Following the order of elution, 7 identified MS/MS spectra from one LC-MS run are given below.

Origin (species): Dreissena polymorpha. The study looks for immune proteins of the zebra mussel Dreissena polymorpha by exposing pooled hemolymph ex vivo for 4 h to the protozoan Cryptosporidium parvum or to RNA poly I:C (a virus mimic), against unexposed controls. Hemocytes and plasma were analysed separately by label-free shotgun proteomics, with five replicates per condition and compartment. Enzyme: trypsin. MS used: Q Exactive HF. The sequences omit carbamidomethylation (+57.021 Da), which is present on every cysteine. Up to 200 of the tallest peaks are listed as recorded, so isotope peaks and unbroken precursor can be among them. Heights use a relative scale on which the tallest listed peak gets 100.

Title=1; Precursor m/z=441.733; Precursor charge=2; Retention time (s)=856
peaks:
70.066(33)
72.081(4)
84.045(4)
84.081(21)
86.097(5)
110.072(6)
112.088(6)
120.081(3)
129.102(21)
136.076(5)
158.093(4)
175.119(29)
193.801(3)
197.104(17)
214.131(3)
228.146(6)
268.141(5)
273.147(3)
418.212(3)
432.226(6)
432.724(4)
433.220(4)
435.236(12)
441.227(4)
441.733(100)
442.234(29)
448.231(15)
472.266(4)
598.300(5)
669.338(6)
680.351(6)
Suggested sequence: GRAYPYR, 99%
PTMs: none
Peaks accounted for:
m/z 175.119: y1
m/z 435.236: y3
m/z 598.300: y4
m/z 669.338: y5
m/z 214.131: b2
m/z 448.231: b4
m/z 273.147: b5^2+
m/z 158.093: y1-NH3
m/z 418.212: y3-NH3
m/z 197.104: b2-NH3
m/z 268.141: b3-NH3
m/z 433.220: precursor-NH3^2+
m/z 441.733: precursor^2+
m/z 228.146: int. RA
m/z 70.066: imm. P
m/z 112.088: imm. R-NH3
m/z 136.076: imm. Y
m/z 442.234: precursor^2+ iso1

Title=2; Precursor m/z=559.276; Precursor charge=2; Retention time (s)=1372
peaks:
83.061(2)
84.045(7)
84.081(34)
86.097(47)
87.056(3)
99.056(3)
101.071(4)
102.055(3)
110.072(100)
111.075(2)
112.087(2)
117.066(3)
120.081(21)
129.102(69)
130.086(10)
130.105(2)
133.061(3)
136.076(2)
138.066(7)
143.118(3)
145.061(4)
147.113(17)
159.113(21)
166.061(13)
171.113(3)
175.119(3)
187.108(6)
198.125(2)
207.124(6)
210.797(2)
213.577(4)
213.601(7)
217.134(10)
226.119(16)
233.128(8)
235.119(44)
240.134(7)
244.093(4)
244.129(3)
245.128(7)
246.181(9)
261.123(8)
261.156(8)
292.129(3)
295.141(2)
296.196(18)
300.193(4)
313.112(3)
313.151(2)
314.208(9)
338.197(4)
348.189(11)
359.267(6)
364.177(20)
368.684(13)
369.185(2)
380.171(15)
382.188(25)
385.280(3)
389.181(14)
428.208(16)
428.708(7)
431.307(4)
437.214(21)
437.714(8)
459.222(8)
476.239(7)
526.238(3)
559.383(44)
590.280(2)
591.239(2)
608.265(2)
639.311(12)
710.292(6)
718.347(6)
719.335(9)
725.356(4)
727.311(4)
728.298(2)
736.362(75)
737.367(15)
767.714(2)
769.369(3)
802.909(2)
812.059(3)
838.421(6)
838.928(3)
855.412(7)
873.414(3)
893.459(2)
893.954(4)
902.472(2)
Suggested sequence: FPHPYQSNK, 99%
PTMs: none
Peaks accounted for:
m/z 147.113: y1
m/z 261.156: y2
m/z 348.189: y3
m/z 639.311: y5
m/z 736.362: y6
m/z 368.684: y6^2+
m/z 873.414: y7
m/z 437.214: y7^2+
m/z 245.128: b2
m/z 382.188: b3
m/z 129.102: y1-H2O
m/z 130.086: y1-NH3
m/z 244.129: y2-NH3
m/z 459.222: y4-NH3
m/z 718.347: y6-H2O
m/z 719.335: y6-NH3
m/z 855.412: y7-H2O
m/z 428.208: y7-H2O^2+
m/z 364.177: b3-H2O
m/z 217.134: a2
m/z 207.124: int. PH-CO
m/z 233.128: int. PY-CO
m/z 235.119: int. PH
m/z 261.123: int. PY
m/z 292.129: int. YQ
m/z 389.181: int. PYQ
m/z 526.238: int. HPYQ
m/z 84.045: imm. Q-NH3
m/z 84.081: imm. K-NH3
m/z 87.056: imm. N
m/z 101.071: imm. Q
m/z 110.072: imm. H
m/z 120.081: imm. F
m/z 136.076: imm. Y
m/z 111.075: imm. H iso1
m/z 130.105: y1-H2O iso1
m/z 369.185: y6^2+ iso1
m/z 428.708: y7-H2O^2+ iso1
m/z 437.714: y7^2+ iso1
m/z 737.367: y6 iso1

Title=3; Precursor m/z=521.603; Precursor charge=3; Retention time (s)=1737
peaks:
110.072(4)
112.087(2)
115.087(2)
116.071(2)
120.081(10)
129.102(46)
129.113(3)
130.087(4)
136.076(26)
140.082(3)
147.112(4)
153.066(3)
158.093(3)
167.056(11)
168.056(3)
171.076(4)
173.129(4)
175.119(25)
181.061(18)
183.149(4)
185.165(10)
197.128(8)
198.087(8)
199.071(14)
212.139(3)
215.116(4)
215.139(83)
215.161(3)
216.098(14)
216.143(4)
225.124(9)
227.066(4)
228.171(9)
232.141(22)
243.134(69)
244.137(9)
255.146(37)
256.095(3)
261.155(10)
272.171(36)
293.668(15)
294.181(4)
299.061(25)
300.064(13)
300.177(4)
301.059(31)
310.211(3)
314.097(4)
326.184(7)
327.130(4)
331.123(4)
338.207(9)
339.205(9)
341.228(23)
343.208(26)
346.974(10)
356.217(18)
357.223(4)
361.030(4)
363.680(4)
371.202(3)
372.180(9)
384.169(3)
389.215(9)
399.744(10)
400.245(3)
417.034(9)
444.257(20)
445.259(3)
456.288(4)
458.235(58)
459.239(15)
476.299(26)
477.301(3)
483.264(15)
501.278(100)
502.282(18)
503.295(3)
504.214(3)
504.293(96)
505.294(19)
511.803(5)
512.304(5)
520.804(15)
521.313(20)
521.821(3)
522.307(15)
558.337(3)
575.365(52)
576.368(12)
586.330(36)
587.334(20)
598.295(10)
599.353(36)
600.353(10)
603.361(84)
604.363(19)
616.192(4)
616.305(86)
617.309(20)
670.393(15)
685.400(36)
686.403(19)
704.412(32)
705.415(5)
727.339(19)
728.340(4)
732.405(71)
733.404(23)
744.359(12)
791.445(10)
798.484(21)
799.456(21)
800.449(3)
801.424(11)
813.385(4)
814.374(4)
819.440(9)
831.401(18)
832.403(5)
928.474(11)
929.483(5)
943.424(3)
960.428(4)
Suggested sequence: RLAYVESQDGTAPR, 99%
PTMs: none
Peaks accounted for:
m/z 175.119: y1
m/z 272.171: y2
m/z 343.208: y3
m/z 444.257: y4
m/z 501.278: y5
m/z 616.305: y6
m/z 744.359: y7
m/z 831.401: y8
m/z 960.428: y9
m/z 341.228: b3
m/z 504.293: b4
m/z 603.361: b5
m/z 732.405: b6
m/z 819.440: b7
m/z 158.093: y1-NH3
m/z 255.146: y2-NH3
m/z 326.184: y3-NH3
m/z 483.264: y5-H2O
m/z 598.295: y6-H2O
m/z 727.339: y7-NH3
m/z 363.680: y7-H2O^2+
m/z 813.385: y8-H2O
m/z 814.374: y8-NH3
m/z 943.424: y9-NH3
m/z 586.330: b5-NH3
m/z 293.668: b5-NH3^2+
m/z 801.424: b7-H2O
m/z 129.113: a1
m/z 476.299: a4
m/z 575.365: a5
m/z 704.412: a6
m/z 791.445: a7
m/z 198.087: int. SQ-H2O
m/z 216.098: int. SQ
m/z 331.123: int. SQD
m/z 112.087: imm. R-NH3
m/z 136.076: imm. Y
m/z 445.259: y4 iso1
m/z 477.301: a4 iso1
m/z 502.282: y5 iso1
m/z 505.294: b4 iso1
m/z 576.368: a5 iso1
m/z 587.334: b5-NH3 iso1
m/z 604.363: b5 iso1
m/z 617.309: y6 iso1
m/z 705.415: a6 iso1
m/z 728.340: y7-NH3 iso1
m/z 733.404: b6 iso1
m/z 832.403: y8 iso1

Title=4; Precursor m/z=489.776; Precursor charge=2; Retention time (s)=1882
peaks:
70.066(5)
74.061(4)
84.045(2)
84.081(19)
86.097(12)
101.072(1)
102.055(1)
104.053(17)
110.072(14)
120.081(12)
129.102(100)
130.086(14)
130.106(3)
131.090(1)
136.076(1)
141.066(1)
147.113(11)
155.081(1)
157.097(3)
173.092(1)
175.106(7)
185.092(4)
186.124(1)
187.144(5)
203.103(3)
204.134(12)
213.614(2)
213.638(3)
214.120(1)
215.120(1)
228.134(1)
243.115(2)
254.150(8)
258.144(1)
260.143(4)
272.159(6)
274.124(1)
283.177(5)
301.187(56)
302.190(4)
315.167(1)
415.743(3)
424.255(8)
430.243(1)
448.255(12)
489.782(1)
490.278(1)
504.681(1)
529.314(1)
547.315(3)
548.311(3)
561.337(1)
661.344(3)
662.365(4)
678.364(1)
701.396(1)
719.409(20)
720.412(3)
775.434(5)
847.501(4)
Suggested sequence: MKGTIFPGK, 99%
PTMs: none
Peaks accounted for:
m/z 147.113: y1
m/z 204.134: y2
m/z 301.187: y3
m/z 448.255: y4
m/z 561.337: y5
m/z 719.409: y7
m/z 847.501: y8
m/z 424.255: y8^2+
m/z 260.143: b2
m/z 678.364: b6
m/z 129.102: y1-H2O
m/z 130.086: y1-NH3
m/z 186.124: y2-H2O
m/z 283.177: y3-H2O
m/z 430.243: y4-H2O
m/z 701.396: y7-H2O
m/z 415.743: y8-NH3^2+
m/z 243.115: b2-NH3
m/z 661.344: b6-NH3
m/z 155.081: int. PG
m/z 254.150: int. GTI-H2O
m/z 272.159: int. GTI
m/z 70.066: imm. P
m/z 74.061: imm. T
m/z 84.081: imm. K-NH3
m/z 86.097: imm. L/I
m/z 104.053: imm. M
m/z 120.081: imm. F
m/z 130.106: y1-H2O iso1
m/z 131.090: y1-NH3 iso1
m/z 302.190: y3 iso1
m/z 720.412: y7 iso1

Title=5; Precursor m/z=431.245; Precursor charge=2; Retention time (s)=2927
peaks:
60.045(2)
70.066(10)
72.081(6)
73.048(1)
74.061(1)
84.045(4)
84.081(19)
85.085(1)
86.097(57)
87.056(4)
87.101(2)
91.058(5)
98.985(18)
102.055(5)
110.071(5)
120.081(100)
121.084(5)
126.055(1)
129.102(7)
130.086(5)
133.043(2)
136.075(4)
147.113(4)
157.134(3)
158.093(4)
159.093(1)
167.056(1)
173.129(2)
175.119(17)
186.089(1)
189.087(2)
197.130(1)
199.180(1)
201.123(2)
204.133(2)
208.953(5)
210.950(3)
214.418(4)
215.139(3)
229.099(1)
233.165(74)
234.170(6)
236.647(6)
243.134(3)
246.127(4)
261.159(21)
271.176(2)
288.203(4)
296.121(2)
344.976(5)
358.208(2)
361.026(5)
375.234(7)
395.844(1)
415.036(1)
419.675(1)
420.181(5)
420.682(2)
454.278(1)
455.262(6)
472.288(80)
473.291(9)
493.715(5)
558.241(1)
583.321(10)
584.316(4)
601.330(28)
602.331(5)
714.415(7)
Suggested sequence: FLEPSLR, 99%
PTMs: none
Peaks accounted for:
m/z 175.119: y1
m/z 288.203: y2
m/z 375.234: y3
m/z 472.288: y4
m/z 236.647: y4^2+
m/z 601.330: y5
m/z 714.415: y6
m/z 261.159: b2
m/z 158.093: y1-NH3
m/z 271.176: y2-NH3
m/z 358.208: y3-NH3
m/z 454.278: y4-H2O
m/z 455.262: y4-NH3
m/z 583.321: y5-H2O
m/z 233.165: a2
m/z 173.129: int. SL-CO
m/z 201.123: int. SL
m/z 215.139: int. LE-CO
m/z 243.134: int. LE
m/z 60.045: imm. S
m/z 70.066: imm. P
m/z 84.045: imm. E-H2O
m/z 86.097: imm. L/I
m/z 102.055: imm. E
m/z 120.081: imm. F
m/z 87.101: imm. L/I iso1
m/z 121.084: imm. F iso1
m/z 234.170: a2 iso1
m/z 473.291: y4 iso1
m/z 602.331: y5 iso1

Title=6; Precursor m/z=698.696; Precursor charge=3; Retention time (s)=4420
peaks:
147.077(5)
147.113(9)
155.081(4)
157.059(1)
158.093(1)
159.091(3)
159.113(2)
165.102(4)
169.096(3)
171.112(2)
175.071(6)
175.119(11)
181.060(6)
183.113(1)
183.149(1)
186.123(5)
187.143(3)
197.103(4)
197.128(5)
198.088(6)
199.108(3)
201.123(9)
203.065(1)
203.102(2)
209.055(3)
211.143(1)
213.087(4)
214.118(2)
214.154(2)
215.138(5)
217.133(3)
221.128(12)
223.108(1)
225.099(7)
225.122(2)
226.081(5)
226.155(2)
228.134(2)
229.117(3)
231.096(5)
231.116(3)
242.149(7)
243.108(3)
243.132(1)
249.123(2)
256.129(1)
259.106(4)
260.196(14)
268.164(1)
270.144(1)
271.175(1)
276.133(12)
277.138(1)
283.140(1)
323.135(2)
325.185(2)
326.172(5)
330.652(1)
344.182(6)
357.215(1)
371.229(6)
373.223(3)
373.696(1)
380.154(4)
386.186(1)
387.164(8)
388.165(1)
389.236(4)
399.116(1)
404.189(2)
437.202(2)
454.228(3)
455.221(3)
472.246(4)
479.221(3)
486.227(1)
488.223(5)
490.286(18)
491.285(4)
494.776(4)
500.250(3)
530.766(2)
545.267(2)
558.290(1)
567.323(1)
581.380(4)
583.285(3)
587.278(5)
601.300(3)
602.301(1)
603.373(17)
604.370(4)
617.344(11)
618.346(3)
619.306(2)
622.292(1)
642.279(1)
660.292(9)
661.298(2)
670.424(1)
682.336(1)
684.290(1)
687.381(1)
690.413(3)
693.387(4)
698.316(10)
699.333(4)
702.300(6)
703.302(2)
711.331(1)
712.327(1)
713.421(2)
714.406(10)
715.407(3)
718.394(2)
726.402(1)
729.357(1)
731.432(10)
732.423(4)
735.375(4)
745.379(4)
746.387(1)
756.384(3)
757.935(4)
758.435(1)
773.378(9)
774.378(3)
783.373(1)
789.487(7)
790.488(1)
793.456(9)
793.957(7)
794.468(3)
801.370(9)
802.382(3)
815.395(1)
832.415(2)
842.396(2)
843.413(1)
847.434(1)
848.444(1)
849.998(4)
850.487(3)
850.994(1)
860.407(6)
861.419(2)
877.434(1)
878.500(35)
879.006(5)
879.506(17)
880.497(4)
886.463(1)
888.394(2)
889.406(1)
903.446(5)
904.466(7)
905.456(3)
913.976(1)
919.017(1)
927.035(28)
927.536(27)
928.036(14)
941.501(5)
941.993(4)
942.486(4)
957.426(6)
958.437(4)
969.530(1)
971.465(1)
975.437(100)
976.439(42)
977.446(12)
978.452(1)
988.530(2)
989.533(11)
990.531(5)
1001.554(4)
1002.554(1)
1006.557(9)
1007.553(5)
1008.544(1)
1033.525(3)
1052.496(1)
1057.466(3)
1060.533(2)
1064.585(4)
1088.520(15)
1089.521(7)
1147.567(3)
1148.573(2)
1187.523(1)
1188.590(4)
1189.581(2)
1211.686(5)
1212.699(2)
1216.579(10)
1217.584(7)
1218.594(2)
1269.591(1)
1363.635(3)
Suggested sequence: SSVDRDISDIQFQITEIK, 99%
PTMs: none
Peaks accounted for:
m/z 147.113: y1
m/z 260.196: y2
m/z 389.236: y3
m/z 490.286: y4
m/z 603.373: y5
m/z 731.432: y6
m/z 878.500: y7
m/z 1006.557: y8
m/z 175.071: b2
m/z 545.267: b5
m/z 660.292: b6
m/z 330.652: b6^2+
m/z 773.378: b7
m/z 860.407: b8
m/z 975.437: b9
m/z 488.223: b9^2+
m/z 1088.520: b10
m/z 1216.579: b11
m/z 1363.635: b12
m/z 371.229: y3-H2O
m/z 713.421: y6-H2O
m/z 714.406: y6-NH3
m/z 357.215: y6-H2O^2+
m/z 989.533: y8-NH3
m/z 494.776: y8-H2O^2+
m/z 157.059: b2-H2O
m/z 256.129: b3-H2O
m/z 642.279: b6-H2O
m/z 842.396: b8-H2O
m/z 957.426: b9-H2O
m/z 479.221: b9-H2O^2+
m/z 147.077: a2
m/z 745.379: a7
m/z 832.415: a8
m/z 1188.590: a11
m/z 183.113: int. IS-H2O
m/z 187.143: int. IT-CO
m/z 197.128: int. IT-H2O
m/z 201.123: int. IS
m/z 203.065: int. SD
m/z 203.102: int. TE-CO
m/z 213.087: int. TE-H2O
m/z 214.154: int. IQ-CO
m/z 215.138: int. IT
m/z 225.122: int. EI-H2O
m/z 229.117: int. DI
m/z 231.096: int. TE
m/z 242.149: int. IQ
m/z 243.132: int. EI
m/z 276.133: int. QF
m/z 326.172: int. ITE-H2O
m/z 344.182: int. ITE
m/z 387.164: int. DRD
m/z 404.189: int. QFQ
m/z 486.227: int. VDRD
m/z 277.138: int. QF iso1
m/z 388.165: int. DRD iso1
m/z 661.298: b6 iso1
m/z 715.407: y6-NH3 iso1
m/z 746.387: a7 iso1
m/z 774.378: b7 iso1
m/z 879.506: y7 iso1
m/z 958.437: b9-H2O iso1
m/z 976.439: b9 iso1
m/z 977.446: b9 iso2
m/z 978.452: b9 iso3
m/z 990.531: y8-NH3 iso1
m/z 1007.553: y8 iso1
m/z 1089.521: b10 iso1
m/z 1217.584: b11 iso1
m/z 1218.594: b11 iso2

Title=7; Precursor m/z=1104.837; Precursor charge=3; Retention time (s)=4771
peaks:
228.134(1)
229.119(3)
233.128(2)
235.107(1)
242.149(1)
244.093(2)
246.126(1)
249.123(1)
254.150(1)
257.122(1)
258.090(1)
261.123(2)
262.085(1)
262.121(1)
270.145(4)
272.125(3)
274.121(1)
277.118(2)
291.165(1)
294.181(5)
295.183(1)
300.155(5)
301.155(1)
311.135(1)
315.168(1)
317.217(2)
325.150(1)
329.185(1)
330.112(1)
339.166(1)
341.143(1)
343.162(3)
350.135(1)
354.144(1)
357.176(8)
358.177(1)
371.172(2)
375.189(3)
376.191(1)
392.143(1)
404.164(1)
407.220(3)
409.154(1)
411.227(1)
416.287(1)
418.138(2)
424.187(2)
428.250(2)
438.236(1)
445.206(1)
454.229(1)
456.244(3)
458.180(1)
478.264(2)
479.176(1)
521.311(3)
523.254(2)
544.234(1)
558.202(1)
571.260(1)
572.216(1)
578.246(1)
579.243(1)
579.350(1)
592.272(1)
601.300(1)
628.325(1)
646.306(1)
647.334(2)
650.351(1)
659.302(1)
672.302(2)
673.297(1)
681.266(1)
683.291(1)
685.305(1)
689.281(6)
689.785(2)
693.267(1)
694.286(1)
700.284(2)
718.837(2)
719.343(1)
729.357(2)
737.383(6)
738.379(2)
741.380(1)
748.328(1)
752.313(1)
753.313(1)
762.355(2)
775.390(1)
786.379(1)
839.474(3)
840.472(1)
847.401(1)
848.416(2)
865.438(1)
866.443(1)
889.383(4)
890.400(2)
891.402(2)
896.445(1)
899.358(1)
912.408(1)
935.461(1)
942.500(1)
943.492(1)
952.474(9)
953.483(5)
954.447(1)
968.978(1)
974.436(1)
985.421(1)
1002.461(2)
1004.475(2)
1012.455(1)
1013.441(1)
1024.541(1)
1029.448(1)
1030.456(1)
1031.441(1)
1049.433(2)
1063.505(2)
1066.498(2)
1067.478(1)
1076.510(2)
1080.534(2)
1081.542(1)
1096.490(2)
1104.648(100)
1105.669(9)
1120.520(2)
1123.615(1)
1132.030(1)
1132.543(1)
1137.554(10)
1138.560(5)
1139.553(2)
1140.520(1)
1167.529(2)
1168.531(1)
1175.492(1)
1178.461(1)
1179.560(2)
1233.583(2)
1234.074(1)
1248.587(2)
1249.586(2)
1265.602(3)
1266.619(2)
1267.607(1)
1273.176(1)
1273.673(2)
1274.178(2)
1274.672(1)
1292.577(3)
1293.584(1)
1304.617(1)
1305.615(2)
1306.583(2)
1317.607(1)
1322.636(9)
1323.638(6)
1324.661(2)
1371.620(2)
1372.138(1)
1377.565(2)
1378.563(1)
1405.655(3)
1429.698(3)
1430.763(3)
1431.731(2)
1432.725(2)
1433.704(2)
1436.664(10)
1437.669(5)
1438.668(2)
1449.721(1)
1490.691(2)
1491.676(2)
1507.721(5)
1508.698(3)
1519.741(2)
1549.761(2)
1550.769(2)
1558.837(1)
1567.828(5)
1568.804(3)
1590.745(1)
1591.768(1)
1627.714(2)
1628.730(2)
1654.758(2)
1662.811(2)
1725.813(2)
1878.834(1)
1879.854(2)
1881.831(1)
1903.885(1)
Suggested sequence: CPTGYGGPVCEQALCILPCLNGGTCVAPYK, 90%
PTMs: only the fixed ones
Peaks accounted for:
m/z 478.264: y4
m/z 952.474: y9
m/z 1066.498: y10
m/z 1179.560: y11
m/z 1436.664: y13
m/z 718.837: y13^2+
m/z 1549.761: y14
m/z 775.390: y14^2+
m/z 1662.811: y15
m/z 258.090: b2
m/z 693.267: b7
m/z 889.383: b9
m/z 1049.433: b10
m/z 1178.461: b11
m/z 1377.565: b13
m/z 719.343: y13^2+ iso1
m/z 953.483: y9 iso1
m/z 1378.563: b13 iso1
m/z 1437.669: y13 iso1
m/z 1438.668: y13 iso2
m/z 1550.769: y14 iso1